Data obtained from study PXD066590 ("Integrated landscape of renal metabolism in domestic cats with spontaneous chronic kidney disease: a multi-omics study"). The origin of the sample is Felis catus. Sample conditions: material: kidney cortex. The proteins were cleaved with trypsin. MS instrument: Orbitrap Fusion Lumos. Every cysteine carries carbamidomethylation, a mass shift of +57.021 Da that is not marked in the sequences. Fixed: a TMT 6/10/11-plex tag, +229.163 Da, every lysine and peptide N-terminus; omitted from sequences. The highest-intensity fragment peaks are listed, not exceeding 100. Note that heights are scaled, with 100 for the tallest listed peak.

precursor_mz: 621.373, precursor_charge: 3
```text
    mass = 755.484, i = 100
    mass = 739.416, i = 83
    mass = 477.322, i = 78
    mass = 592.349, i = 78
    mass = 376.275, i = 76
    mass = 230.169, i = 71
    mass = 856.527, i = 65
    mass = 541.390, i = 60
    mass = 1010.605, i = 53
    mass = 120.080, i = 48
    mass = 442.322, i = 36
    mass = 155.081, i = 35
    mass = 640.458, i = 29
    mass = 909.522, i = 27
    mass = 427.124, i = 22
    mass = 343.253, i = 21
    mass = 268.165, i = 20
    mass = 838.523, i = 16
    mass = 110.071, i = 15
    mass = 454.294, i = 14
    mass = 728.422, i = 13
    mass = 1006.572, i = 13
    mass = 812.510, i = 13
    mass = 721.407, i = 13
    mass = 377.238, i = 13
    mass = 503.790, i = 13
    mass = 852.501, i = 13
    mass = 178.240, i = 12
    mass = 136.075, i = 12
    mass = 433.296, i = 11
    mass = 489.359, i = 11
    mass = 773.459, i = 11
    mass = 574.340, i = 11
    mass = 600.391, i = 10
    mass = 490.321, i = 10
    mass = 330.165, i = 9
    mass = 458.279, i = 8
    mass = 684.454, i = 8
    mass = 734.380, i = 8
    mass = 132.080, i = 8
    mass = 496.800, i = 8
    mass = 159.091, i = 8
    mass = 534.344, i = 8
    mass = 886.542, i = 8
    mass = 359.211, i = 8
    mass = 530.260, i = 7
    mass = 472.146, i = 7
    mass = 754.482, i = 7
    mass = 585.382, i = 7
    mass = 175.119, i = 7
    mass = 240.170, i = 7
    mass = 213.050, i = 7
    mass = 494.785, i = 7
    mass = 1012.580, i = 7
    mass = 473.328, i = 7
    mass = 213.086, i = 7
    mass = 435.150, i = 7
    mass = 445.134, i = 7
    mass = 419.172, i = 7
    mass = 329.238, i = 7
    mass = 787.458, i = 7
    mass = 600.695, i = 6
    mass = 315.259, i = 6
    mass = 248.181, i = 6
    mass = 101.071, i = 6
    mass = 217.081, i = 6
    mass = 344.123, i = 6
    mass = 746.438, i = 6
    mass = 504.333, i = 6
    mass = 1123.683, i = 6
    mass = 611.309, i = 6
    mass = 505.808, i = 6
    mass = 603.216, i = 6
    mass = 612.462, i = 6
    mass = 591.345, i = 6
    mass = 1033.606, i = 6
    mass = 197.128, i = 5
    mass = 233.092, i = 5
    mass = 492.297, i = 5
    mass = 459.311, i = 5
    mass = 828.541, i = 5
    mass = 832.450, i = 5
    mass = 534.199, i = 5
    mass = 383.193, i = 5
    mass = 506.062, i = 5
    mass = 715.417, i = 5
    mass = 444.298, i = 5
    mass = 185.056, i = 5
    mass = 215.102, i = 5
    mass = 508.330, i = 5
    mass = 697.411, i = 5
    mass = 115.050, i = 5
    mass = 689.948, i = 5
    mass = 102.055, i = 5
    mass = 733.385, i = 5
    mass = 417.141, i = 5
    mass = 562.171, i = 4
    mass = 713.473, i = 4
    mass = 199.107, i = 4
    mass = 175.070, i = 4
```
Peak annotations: imm(F) at 120.080; int(PG) at 155.081; int(TP) at 199.107; int(VD) at 215.102; int(DT) at 217.081; whole tag at 230.169; int(PGL) at 268.165; a_1 at 315.259; b_1 at 343.253; y_1 at 376.275; b_2 at 442.322; y_2-H2O at 459.311; y_2 at 477.322; y_7-H2O^2 at 494.785; y_7^2 at 503.790; int(PGLFD) at 530.260; b_3 at 541.390; y_3-H2O at 574.340; y_3 at 592.349; a_4 at 612.462; b_4 at 640.458; y_4-H2O at 721.407; y_4 at 739.416; b_5 at 755.484; a_6 at 828.541; b_6-H2O at 838.523; y_5 at 852.501; b_6 at 856.527; y_6 at 909.522; y_7 at 1006.572; b_8 at 1010.605; b_9 at 1123.683
Top candidate: LVVVDTPGLFDTK - 99%
Modified residues: only the fixed ones | Theoretical neutral mass: 1861.0966 Da | Backbone bonds with an ion: 12 of 12 | Protein: AIG1-type G domain-containing protein (LOC123384081, A0ABI8AAK3) | Location: 73-85 | Observed mass: 1861.097 Da | Order not shown by the fragments: none